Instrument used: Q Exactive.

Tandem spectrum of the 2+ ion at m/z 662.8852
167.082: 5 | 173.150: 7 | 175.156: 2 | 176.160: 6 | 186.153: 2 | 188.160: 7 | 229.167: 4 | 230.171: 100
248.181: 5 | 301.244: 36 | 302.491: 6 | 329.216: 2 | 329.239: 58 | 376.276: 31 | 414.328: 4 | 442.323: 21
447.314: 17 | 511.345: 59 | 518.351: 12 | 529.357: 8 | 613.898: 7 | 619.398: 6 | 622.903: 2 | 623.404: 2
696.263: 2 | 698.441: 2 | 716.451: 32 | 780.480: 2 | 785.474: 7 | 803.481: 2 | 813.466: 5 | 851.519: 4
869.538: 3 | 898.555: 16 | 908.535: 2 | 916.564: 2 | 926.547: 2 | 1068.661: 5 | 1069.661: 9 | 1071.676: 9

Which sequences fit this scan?
(tmt)-VLS(ph)PTAAK(tmt) (prob. 0.99)

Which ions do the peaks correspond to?
230.171 = intact tag, 301.244 = a1, 329.239 = b1, 376.276 = y1, 414.328 = a2, 442.323 = b2, 447.314 = y2, 511.345 = b3-H3PO4, 518.351 = y3, 613.898 = p-H3PO4 2+, 619.398 = y4, 698.441 = y5-H2O, 716.451 = y5, 780.480 = b6-H3PO4, 785.474 = y6-H3PO4, 851.519 = b7-H3PO4, 898.555 = y7-H3PO4